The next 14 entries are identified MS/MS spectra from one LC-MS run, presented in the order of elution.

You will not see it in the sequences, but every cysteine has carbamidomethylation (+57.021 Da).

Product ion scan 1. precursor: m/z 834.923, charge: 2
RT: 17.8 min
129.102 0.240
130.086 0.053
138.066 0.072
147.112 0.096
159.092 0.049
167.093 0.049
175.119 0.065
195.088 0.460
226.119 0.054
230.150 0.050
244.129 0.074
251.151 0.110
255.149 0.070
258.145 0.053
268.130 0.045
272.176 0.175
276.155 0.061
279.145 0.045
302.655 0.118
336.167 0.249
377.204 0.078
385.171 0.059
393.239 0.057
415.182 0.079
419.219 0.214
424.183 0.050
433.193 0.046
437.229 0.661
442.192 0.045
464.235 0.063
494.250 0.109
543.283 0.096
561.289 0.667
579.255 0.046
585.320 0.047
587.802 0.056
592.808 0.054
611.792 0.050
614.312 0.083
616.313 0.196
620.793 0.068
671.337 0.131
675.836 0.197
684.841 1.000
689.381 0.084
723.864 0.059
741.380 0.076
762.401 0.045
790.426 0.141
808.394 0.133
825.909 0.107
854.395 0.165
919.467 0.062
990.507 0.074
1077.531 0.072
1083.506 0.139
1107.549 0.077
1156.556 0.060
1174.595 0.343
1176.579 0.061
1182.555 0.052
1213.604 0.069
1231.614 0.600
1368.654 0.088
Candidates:
* WLHGPSAETKPSTEK isolated at M+1 (0.99)
Source protein: Sj ts4 protein (EmuJ_000393000, A0A068XWY5); Residues whose order the peaks leave open: none
Fragment matches: 129.102 is y1-18 | 130.086 is y1-17 | 147.112 is y1 | 159.092 is imm. W | 167.093 is int HG-28 | 195.088 is int HG | 230.150 is int TK | 251.151 is int LH | 258.145 is y2-18 | 272.176 is a2 | 276.155 is y2 | 377.204 is y3 | 385.171 is int PSAE | 415.182 is int PSTE | 419.219 is b3-18 | 437.229 is b3 | 464.235 is y4 | 494.250 is b4 | 543.283 is y5-18 | 561.289 is y5 | 587.802 is y11^2 | 614.312 is int PSAETK | 616.313 is y12^2 | 675.836 is y13-18^2 | 684.841 is y13^2 | 689.381 is y6 | 741.380 is y14^2 | 790.426 is y7 | 825.909 is p-17^2 | 919.467 is y8 | 990.507 is y9 | 1077.531 is y10 | 1107.549 is b10 | 1174.595 is y11 | 1213.604 is y12-18 | 1231.614 is y12 | 1368.654 is y13

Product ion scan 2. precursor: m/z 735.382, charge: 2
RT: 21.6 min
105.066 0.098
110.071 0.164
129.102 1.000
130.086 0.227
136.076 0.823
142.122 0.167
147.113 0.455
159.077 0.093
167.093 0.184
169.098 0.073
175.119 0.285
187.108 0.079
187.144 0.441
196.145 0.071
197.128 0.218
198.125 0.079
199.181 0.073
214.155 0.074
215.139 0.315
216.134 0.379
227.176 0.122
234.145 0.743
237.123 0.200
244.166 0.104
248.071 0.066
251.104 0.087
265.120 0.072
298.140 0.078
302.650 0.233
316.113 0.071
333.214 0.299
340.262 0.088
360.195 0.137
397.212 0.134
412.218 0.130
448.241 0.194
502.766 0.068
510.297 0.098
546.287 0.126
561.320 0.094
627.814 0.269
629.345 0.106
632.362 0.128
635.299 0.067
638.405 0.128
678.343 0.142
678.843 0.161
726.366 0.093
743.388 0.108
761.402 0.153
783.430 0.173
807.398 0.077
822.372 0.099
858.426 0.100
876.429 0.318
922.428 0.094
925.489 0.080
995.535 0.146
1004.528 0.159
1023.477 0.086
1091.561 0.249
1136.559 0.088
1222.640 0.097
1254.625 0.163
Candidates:
* ITYSKDEALDVSK isolated at M+1 (0.99)
Source protein: Succinate--CoA ligase [ADP-forming] subunit beta, mitochondrial (EmuJ_000519200, A0A068XZR5); Residues whose order the peaks leave open: none
Fragment matches: 129.102 is y1-18 | 130.086 is y1-17 | 136.076 is imm. Y | 147.113 is y1 | 169.098 is int VS-18 | 187.108 is int VS | 187.144 is a2 | 197.128 is b2-18 | 215.139 is b2 | 216.134 is y2-18 | 234.145 is y2 | 237.123 is int TY-28 | 251.104 is int YS | 265.120 is int TY | 316.113 is int DEA | 333.214 is y3 | 360.195 is b3-18 | 448.241 is y4 | 502.766 is y9^2 | 546.287 is y10^2 | 561.320 is y5 | 627.814 is y11^2 | 632.362 is y6 | 678.343 is y12^2 | 678.843 is y12^2 iso1 | 726.366 is p-17^2 | 743.388 is y7-18 | 761.402 is y7 | 858.426 is y8-18 | 876.429 is y8 | 1004.528 is y9 | 1091.561 is y10 | 1136.559 is b10 | 1254.625 is y11

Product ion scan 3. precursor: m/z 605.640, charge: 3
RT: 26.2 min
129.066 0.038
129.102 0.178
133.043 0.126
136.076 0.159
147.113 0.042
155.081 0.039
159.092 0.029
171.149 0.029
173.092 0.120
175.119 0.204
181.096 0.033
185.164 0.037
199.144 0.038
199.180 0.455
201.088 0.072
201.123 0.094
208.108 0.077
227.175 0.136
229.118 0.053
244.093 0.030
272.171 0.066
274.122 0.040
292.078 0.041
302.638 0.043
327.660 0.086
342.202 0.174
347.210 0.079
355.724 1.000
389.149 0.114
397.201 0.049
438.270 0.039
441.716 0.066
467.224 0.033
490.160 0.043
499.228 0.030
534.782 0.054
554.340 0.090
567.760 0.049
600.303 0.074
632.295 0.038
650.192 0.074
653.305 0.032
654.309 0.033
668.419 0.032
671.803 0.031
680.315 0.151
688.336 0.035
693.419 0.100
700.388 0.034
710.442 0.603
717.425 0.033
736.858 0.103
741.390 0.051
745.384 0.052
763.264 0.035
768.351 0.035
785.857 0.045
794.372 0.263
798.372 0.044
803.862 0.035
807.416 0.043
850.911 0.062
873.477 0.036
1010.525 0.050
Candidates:
* LLDLCMNEDPGKRPR isolated at M+1 (0.99)
Source protein: Integrin linked protein kinase (EmuJ_000954100, A0A068YEV4); Residues whose order the peaks leave open: N7-D9, P10-R13
Fragment matches: 133.043 is imm. C(cam) | 155.081 is int PG | 175.119 is y1 | 199.180 is a2 | 201.123 is int LD-28 | 227.175 is b2 | 229.118 is int LD | 244.093 is int NE | 272.171 is y2 | 274.122 is int LC | 292.078 is int CM | 342.202 is b3 | 347.210 is y6-17^2 | 355.724 is y6^2 | 389.149 is int DLC | 490.160 is int MNED | 534.782 is y9^2 | 600.303 is y10^2 | 671.803 is y11-17^2 | 680.315 is y11^2 | 693.419 is y6-17 | 710.442 is y6 | 736.858 is y12^2 | 785.857 is y13-17^2 | 794.372 is y13^2 | 850.911 is y14^2

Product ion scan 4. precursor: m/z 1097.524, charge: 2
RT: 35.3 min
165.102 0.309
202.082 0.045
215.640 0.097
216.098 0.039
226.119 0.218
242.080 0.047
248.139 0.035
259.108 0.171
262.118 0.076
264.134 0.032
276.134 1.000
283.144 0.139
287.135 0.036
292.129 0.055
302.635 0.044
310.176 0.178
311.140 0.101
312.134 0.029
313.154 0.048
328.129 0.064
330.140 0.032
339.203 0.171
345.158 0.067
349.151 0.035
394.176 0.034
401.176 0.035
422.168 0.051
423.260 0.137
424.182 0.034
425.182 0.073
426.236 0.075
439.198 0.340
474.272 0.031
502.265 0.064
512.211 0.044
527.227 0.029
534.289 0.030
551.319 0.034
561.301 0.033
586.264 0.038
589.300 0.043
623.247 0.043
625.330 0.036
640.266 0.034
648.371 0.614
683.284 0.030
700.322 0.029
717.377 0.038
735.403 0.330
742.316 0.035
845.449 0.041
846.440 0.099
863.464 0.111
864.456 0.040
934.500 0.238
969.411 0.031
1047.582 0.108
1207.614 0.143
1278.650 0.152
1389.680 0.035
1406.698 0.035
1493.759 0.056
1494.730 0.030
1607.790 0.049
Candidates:
* FQYFNSQACLAQSPQLYK isolated at M+1 (0.99)
Source protein: Aspartate--tRNA ligase, cytoplasmic (EmuJ_000777100, A0A068YAA8); Residues whose order the peaks leave open: F1-Q2, N5-S6, Y17-K18
Fragment matches: 202.082 is int NS | 216.098 is int SQ | 226.119 is int PQ | 248.139 is a2 | 259.108 is b2-17 | 262.118 is int FN | 264.134 is int QY-28 | 276.134 is b2 | 283.144 is int YF-28 | 287.135 is int SQA | 292.129 is int QY | 310.176 is y2 | 311.140 is int YF | 330.140 is int NSQ | 339.203 is int PQL | 345.158 is int ACL | 349.151 is int FNS | 401.176 is int NSQA | 422.168 is b3-17 | 423.260 is y3 | 425.182 is int YFN | 426.236 is int SPQL | 439.198 is b3 | 502.265 is int PQLY | 512.211 is int YFNS | 534.289 is y4-17 | 551.319 is y4 | 586.264 is b4 | 648.371 is y5 | 683.284 is b5-17 | 735.403 is y6 | 845.449 is y7-18 | 846.440 is y7-17 | 863.464 is y7 | 934.500 is y8 | 969.411 is b8-17 | 1047.582 is y9 | 1207.614 is y10 | 1278.650 is y11 | 1389.680 is y12-17 | 1406.698 is y12 | 1607.790 is y14

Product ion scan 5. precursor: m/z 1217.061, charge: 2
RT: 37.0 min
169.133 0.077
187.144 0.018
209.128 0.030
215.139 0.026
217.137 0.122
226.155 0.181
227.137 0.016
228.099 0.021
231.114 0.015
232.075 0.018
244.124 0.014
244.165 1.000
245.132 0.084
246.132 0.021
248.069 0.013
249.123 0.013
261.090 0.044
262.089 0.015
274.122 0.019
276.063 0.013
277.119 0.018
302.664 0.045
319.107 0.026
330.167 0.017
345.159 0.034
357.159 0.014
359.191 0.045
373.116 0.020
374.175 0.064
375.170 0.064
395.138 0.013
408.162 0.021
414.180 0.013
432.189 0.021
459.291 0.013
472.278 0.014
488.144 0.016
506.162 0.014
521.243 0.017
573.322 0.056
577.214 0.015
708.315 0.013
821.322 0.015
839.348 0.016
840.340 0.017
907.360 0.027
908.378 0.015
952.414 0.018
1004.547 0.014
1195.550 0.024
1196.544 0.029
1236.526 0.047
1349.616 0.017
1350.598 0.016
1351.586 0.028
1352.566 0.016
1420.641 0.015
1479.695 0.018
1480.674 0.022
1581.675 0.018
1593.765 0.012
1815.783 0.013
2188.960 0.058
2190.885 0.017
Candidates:
* LMEFSCALKDCETCITLDPK isolated at M+2 (0.99)
Source protein: Stress-induced-phosphoprotein 1 (EmuJ_000264900, A0A087W2F4); Residues whose order the peaks leave open: L1-M2, S5-A7, C11-I15, P19-K20
Fragment matches: 187.144 is int IT-28 | 215.139 is int IT | 217.137 is a2 | 226.155 is y2-18 | 227.137 is y2-17 | 232.075 is int CA | 244.165 is y2 | 245.132 is b2 | 248.069 is int SC | 249.123 is int EF-28 | 261.090 is int ME | 274.122 is int CI | 276.063 is int DC | 277.119 is int EF | 319.107 is int SCA | 330.167 is int TLD | 345.159 is int CAL | 357.159 is int TCI-18 | 359.191 is y3 | 374.175 is b3 | 375.170 is int TCI | 395.138 is int FSC | 408.162 is int MEF | 432.189 is int SCAL | 472.278 is y4 | 521.243 is b4 | 573.322 is y5 | 839.348 is b7 | 1195.550 is b10 | 1196.544 is b10 iso1 | 1351.586 is y11 | 1479.695 is y12

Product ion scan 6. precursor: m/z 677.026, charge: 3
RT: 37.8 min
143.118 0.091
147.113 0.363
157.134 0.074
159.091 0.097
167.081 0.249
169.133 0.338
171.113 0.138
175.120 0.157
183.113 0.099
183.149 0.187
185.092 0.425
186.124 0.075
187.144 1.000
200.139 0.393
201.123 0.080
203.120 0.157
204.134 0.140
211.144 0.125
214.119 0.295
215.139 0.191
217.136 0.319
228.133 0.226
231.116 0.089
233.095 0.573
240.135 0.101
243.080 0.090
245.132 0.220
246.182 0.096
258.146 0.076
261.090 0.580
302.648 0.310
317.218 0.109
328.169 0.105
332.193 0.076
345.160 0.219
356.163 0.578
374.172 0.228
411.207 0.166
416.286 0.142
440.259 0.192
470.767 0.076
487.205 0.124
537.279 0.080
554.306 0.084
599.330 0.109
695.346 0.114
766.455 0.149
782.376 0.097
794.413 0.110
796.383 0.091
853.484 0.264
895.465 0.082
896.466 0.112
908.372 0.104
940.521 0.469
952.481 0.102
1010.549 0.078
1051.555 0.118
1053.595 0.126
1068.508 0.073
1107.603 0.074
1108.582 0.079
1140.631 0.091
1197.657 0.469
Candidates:
* EMLMVNIGSLSSGGHVVAVK isolated at M+1 (0.98)
Source protein: protein-synthesizing GTPase (EmuJ_000490900, A0A068XYW2); Residues whose order the peaks leave open: E1-M2, M4-I7, G13-V16
Fragment matches: 147.113 is y1 | 233.095 is a2 | 240.135 is int IGS-18 | 243.080 is b2-18 | 246.182 is y2 | 258.146 is int IGS | 261.090 is b2 | 317.218 is y3 | 345.160 is int MVN | 356.163 is b3-18 | 374.172 is b3 | 416.286 is y4 | 470.767 is y10^2 | 487.205 is b4-18 | 599.330 is y13^2 | 766.455 is y8 | 853.484 is y9 | 940.521 is y10 | 1053.595 is y11 | 1140.631 is y12 | 1197.657 is y13

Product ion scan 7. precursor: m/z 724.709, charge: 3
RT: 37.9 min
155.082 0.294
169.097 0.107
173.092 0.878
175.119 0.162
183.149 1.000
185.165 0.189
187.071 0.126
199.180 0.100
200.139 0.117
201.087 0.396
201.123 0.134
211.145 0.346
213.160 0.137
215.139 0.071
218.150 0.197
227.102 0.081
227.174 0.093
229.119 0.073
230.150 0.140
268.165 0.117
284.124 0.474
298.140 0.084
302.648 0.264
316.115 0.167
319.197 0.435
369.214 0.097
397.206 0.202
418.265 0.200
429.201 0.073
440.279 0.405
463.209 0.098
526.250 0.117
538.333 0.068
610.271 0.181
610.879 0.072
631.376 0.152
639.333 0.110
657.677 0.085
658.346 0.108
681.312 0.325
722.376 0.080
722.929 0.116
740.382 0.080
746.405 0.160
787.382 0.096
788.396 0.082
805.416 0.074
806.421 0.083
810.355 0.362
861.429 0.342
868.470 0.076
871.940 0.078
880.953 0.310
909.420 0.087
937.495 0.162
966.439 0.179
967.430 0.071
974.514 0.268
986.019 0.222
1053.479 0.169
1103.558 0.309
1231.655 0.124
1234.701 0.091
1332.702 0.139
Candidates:
* AEPLGEELTKEIDDNVVTAK isolated at M+1 (0.99)
Source protein: Elongation factor 2 (EmuJ_000865300, A0A068Y960); Residues whose order the peaks leave open: A1-E2, G5-L8, N15-V16, A19-K20
Fragment matches: 173.092 is a2 | 200.139 is y2-18 | 201.087 is b2 | 201.123 is y2-17 | 218.150 is y2 | 268.165 is int PLG | 298.140 is b3 | 316.115 is int GEE | 319.197 is y3 | 397.206 is int EPLG | 418.265 is y4 | 429.201 is int LGEE | 526.250 is int PLGEE | 631.376 is y6 | 639.333 is int PLGEEL | 657.677 is y18^3 | 658.346 is y12-17^2 | 746.405 is y7 | 861.429 is y8 | 871.940 is y16-18^2 | 880.953 is y16^2 | 937.495 is y17^2 | 974.514 is y9 | 986.019 is y18^2 | 1103.558 is y10 | 1231.655 is y11 | 1332.702 is y12

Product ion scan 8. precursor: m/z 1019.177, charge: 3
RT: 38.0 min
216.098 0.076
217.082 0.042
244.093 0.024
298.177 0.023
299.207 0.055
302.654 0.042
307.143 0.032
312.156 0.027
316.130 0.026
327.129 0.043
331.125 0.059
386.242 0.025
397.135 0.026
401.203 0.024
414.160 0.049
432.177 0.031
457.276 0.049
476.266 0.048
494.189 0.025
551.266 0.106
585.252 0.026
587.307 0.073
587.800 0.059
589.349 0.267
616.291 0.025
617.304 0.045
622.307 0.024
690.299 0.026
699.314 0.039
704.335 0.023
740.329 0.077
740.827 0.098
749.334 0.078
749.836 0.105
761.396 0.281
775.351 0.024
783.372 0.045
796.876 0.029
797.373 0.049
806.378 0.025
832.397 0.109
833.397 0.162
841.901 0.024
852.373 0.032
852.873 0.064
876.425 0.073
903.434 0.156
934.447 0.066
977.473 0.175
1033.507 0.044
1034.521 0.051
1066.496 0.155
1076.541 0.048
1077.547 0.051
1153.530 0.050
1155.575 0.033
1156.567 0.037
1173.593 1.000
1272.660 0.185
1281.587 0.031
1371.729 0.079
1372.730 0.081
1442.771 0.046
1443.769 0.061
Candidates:
* KAVSACSGAAYSQDTLAVVPVTDGDIGMIR isolated at M+3 (0.99)
Source protein: Nucleolin (EmuJ_000462200, A0A068Y5C6); Residues whose order the peaks leave open: K1-V3, G8-A9, D14-T15, G24-D25, G27-R30
Fragment matches: 216.098 is int SQ | 217.082 is int DT | 244.093 is int QD | 298.177 is int PVT | 299.207 is b3 | 331.125 is int SQD | 386.242 is b4 | 401.203 is int DTLA | 457.276 is b5 | 476.266 is y4 | 494.189 is int YSQD | 585.252 is int PVTDGD | 589.349 is y5 | 617.304 is b6 | 690.299 is b14-17^2 | 704.335 is b7 | 740.329 is b15-18^2 | 740.827 is b15-17^2 | 749.334 is b15^2 | 749.836 is b15^2 iso1 | 761.396 is y7 | 796.876 is b16-18^2 | 797.373 is b16-18^2 iso1 | 832.397 is b9 | 833.397 is b9 iso1 | 876.425 is y8 | 903.434 is b10 | 977.473 is y9 | 1066.496 is b11 | 1076.541 is y10 | 1077.547 is y10 iso1 | 1153.530 is b12 | 1155.575 is y11-18 | 1156.567 is y11-17 | 1173.593 is y11 | 1272.660 is y12 | 1281.587 is b13 | 1371.729 is y13 | 1372.730 is y13 iso1 | 1442.771 is y14 | 1443.769 is y14 iso1

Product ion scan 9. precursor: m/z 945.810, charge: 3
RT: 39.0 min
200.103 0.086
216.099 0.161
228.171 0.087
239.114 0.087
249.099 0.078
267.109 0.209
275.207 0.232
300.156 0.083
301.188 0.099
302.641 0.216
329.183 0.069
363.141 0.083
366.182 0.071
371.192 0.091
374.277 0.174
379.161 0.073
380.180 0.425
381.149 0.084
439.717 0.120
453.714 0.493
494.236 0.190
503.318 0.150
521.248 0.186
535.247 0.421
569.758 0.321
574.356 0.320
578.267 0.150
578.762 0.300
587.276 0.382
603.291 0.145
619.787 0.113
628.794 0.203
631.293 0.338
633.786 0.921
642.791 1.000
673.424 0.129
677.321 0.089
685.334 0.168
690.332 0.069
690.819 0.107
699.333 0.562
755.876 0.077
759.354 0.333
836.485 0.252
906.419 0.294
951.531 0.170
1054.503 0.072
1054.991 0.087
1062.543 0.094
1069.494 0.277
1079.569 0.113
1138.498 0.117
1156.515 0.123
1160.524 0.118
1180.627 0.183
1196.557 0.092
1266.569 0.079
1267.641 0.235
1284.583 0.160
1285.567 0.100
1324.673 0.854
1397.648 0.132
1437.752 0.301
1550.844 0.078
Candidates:
* HENLHQFYSQLIGSTQDYVAEVKK isolated at M+1 (0.99)
Source protein: Synaptic vesicle membrane protein VAT 1 (EmuJ_000935200, A0A068YH49); Residues whose order the peaks leave open: H1-E2, Q16-D17
Fragment matches: 216.099 is int SQ | 228.171 is int VK | 239.114 is a2 | 249.099 is b2-18 | 267.109 is b2 | 275.207 is y2 | 300.156 is int VAE | 329.183 is int SQL | 363.141 is b3-18 | 374.277 is y3 | 379.161 is int YSQ | 380.180 is b6^2 | 381.149 is b3 | 453.714 is b7^2 | 494.236 is b4 | 503.318 is y4 | 535.247 is b8^2 | 569.758 is b9-18^2 | 574.356 is y5 | 578.762 is b9^2 | 631.293 is b5 | 633.786 is b10-18^2 | 642.791 is b10^2 | 673.424 is y6 | 690.332 is b11-18^2 | 690.819 is b11-17^2 | 699.333 is b11^2 | 755.876 is b12^2 | 759.354 is b6 | 836.485 is y7 | 906.419 is b7 | 1062.543 is y9-17 | 1069.494 is b8 | 1079.569 is y9 | 1138.498 is b9-18 | 1156.515 is b9 | 1180.627 is y10 | 1266.569 is b10-18 | 1267.641 is y11 | 1284.583 is b10 | 1324.673 is y12 | 1397.648 is b11 | 1437.752 is y13 | 1550.844 is y14

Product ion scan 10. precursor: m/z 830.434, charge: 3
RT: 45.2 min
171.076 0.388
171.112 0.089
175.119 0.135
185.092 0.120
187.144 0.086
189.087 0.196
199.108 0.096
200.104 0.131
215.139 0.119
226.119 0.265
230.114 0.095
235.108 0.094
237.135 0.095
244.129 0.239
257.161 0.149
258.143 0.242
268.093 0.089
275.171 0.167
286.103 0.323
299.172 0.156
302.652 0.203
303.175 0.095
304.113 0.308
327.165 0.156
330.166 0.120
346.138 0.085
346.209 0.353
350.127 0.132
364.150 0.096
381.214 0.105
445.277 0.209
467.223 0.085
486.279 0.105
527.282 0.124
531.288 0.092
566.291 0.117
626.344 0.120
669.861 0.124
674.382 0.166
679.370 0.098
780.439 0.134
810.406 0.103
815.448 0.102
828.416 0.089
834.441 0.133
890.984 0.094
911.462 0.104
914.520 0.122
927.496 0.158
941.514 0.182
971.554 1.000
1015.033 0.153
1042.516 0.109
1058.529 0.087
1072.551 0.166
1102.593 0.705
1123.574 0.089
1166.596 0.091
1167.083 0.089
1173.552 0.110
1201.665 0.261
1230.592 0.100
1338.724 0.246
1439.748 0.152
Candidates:
* GVSTDFTIDLTHVMPSLTQVAQK isolated at M+1 (0.99)
Source protein: Filamin (EmuJ_000859700, A0A068YFL8); Residues whose order the peaks leave open: G1-V2, D9-T11, P15-L17, T18-Q19, Q22-K23
Fragment matches: 171.076 is int ST-18 | 171.112 is int VA | 185.092 is int PS | 187.144 is int TI-28 | 189.087 is int ST | 200.104 is int AQ | 215.139 is int TI | 226.119 is b3-18 | 230.114 is int TQ | 237.135 is int HV | 244.129 is b3 | 257.161 is y2-18 | 258.143 is y2-17 | 275.171 is y2 | 286.103 is int STD-18 | 299.172 is int QVA | 304.113 is int STD | 327.165 is b4-18 | 330.166 is int TID | 346.138 is int TDF-18 | 346.209 is y3 | 364.150 is int TDF | 445.277 is y4 | 467.223 is int DLTH | 486.279 is y9^2 | 527.282 is int PSLTQ | 669.861 is y12^2 | 674.382 is y6 | 834.441 is y15^2 | 890.984 is y16^2 | 941.514 is y17^2 | 971.554 is y9 | 1015.033 is y18^2 | 1072.551 is y19^2 | 1102.593 is y10 | 1166.596 is y21^2 | 1201.665 is y11 | 1338.724 is y12

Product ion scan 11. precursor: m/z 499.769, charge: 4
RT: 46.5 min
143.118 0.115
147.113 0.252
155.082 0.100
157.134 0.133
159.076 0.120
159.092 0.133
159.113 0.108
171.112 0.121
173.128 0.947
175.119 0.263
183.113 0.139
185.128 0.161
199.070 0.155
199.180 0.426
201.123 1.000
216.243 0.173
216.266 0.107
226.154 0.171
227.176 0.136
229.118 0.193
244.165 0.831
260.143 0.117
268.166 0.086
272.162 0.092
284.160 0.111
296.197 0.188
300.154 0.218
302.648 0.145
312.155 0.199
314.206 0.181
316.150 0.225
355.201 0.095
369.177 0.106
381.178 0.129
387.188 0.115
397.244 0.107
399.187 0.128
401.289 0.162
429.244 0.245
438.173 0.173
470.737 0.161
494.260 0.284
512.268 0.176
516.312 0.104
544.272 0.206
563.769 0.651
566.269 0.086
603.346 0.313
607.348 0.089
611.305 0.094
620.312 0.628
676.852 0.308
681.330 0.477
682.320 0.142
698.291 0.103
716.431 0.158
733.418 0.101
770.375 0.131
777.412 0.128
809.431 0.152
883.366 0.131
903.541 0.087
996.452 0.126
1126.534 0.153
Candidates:
* ESIISIILGEMKHDGQPK isolated at M+1 (0.99)
Source protein: Tegumental antigen (EmuJ_001001400, A0A068YJ49); Residues whose order the peaks leave open: E1-I6, G9-E10, G15-Q16
Fragment matches: 147.113 is y1 | 199.070 is b2-18 | 226.154 is y2-18 | 244.165 is y2 | 296.197 is int SII-18 | 300.154 is int LGE | 312.155 is b3-18 | 314.206 is int SII | 355.201 is y3-17 | 429.244 is y4 | 438.173 is int HDGQ | 470.737 is y8^2 | 512.268 is b5-18 | 544.272 is y5 | 563.769 is y10^2 | 611.305 is y11-18^2 | 620.312 is y11^2 | 676.852 is y12^2 | 681.330 is y6 | 809.431 is y7 | 1126.534 is y10

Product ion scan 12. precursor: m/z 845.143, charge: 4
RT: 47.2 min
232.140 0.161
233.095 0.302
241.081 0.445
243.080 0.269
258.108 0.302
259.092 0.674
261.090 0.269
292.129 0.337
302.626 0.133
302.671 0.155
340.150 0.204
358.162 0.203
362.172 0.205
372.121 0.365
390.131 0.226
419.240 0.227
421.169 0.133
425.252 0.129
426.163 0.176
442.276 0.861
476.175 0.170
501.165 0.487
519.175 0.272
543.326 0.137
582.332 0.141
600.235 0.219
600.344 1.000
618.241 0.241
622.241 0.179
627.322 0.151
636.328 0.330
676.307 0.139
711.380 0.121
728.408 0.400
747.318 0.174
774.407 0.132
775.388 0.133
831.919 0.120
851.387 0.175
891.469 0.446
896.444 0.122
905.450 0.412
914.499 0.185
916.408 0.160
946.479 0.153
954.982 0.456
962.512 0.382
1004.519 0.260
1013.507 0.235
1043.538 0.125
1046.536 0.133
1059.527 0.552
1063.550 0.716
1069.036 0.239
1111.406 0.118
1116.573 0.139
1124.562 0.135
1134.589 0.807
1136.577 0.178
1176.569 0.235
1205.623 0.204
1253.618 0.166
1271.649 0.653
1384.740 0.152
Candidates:
* EMEEVESNYQEVVFDYLHATAYQGTPLGR isolated at M+2 (0.95)
Source protein: Mitochondrial-processing peptidase subunit beta (EmuJ_000113700, A0A087VZ00); Residues whose order the peaks leave open: E1-M2, E6-Y9, P26-L27, G28-R29
Fragment matches: 232.140 is y2 | 233.095 is a2 | 241.081 is int EE-18 | 243.080 is b2-18 | 258.108 is int QE | 259.092 is int EE | 261.090 is b2 | 292.129 is int YQ | 340.150 is int EEV-18 | 358.162 is int EEV | 362.172 is int VFD | 372.121 is b3-18 | 390.131 is b3 | 421.169 is int YQE | 425.252 is y4-17 | 426.163 is int FDY | 442.276 is y4 | 501.165 is b4-18 | 519.175 is b4 | 543.326 is y5 | 582.332 is y6-18 | 600.235 is b5-18 | 600.344 is y6 | 618.241 is b5 | 627.322 is y12-18^2 | 636.328 is y12^2 | 711.380 is y7-17 | 728.408 is y7 | 774.407 is y14^2 | 831.919 is y15^2 | 891.469 is y8 | 896.444 is y16-18^2 | 905.450 is y16^2 | 946.479 is y17-17^2 | 954.982 is y17^2 | 962.512 is y9 | 1004.519 is y18^2 | 1046.536 is y10-17 | 1063.550 is y10 | 1069.036 is y19^2 | 1111.406 is b9 | 1116.573 is y11-18 | 1124.562 is y20-17^2 | 1134.589 is y11 | 1253.618 is y12-18 | 1271.649 is y12 | 1384.740 is y13

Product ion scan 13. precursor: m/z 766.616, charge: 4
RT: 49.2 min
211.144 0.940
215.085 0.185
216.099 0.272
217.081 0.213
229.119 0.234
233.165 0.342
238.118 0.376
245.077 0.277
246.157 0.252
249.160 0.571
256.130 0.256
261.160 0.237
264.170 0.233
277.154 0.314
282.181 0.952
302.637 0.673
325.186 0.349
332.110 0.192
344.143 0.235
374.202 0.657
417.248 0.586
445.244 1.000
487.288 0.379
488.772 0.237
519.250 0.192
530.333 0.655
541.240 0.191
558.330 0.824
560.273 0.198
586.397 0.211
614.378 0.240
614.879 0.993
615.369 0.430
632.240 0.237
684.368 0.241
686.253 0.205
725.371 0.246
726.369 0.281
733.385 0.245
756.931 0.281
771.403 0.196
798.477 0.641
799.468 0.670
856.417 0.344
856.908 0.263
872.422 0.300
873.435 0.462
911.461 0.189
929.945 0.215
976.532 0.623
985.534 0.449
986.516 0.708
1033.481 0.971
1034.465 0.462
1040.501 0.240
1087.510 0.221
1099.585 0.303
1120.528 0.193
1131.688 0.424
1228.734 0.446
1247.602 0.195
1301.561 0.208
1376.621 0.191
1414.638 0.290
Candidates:
* APIYLGSSEDVDEVVHFLAEAGKGDNCVA isolated at M+1 (0.85)
* another sequence or form (0.15)
Residues whose order the peaks leave open: A1-I3, G6-D10, V11-E13, V14-H16, L18-A29
Fragment matches: 264.170 is b3-18 | 282.181 is b3 | 332.110 is int SED | 344.143 is int EDV | 417.248 is a4 | 445.244 is b4 | 487.288 is int PIYL | 530.333 is a5 | 558.330 is b5 | 684.368 is b7-18 | 771.403 is b8-18 | 856.417 is b16^2 | 929.945 is b17^2 | 1033.481 is b10 | 1376.621 is b13

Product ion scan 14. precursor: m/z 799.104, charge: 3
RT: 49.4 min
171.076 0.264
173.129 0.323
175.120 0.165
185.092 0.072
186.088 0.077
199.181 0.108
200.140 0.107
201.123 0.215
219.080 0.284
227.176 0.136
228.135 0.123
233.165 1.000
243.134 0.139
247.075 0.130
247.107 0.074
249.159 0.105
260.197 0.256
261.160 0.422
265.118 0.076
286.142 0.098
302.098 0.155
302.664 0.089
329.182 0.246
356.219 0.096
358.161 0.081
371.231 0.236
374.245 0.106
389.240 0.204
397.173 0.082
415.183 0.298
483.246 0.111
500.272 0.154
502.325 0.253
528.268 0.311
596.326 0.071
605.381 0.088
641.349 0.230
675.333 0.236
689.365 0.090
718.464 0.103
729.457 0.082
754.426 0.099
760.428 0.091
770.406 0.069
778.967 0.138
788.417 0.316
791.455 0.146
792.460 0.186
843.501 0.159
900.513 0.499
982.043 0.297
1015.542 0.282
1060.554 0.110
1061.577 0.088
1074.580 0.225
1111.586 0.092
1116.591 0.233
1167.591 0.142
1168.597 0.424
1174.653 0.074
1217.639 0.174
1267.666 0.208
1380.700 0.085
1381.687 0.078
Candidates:
* FILGDEIILYTTDGNNIIELK isolated at M+1 (0.90)
Source protein: Beta-galactosidase (EmuJ_000741700, A0A068Y5S4); Residues whose order the peaks leave open: F1-I2, G4-E6, N16-I17, L20-K21
Fragment matches: 199.181 is int IL-28 | 200.140 is int NI-28 | 227.176 is int IL | 228.135 is int NI | 233.165 is a2 | 243.134 is int EI | 247.107 is int YT-18 | 260.197 is y2 | 261.160 is b2 | 265.118 is int YT | 286.142 is int LGD | 302.098 is int GDE | 356.219 is y6-18^2 | 358.161 is int DEI | 371.231 is y3-18 | 374.245 is b3 | 389.240 is y3 | 415.183 is int LGDE | 502.325 is y4 | 675.333 is b6 | 729.457 is y6 | 760.428 is a7 | 770.406 is b7-18 | 788.417 is b7 | 843.501 is y7 | 900.513 is y8 | 1015.542 is y9 | 1116.591 is y10 | 1217.639 is y11 | 1380.700 is y12

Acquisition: The sample analysed here came from Echinococcus multilocularis. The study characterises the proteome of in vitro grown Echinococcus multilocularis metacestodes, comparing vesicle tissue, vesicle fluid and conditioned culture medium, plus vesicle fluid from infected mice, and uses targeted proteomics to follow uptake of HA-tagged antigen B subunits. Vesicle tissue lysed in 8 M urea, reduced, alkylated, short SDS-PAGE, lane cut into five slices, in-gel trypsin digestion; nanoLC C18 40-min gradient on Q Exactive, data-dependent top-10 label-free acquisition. Sample details: material: metacestode vesicle tissue; method: nanoLC C18, Q Exactive, data-dependent label-free. The enzyme used for digestion was trypsin. Dissociation method: HCD.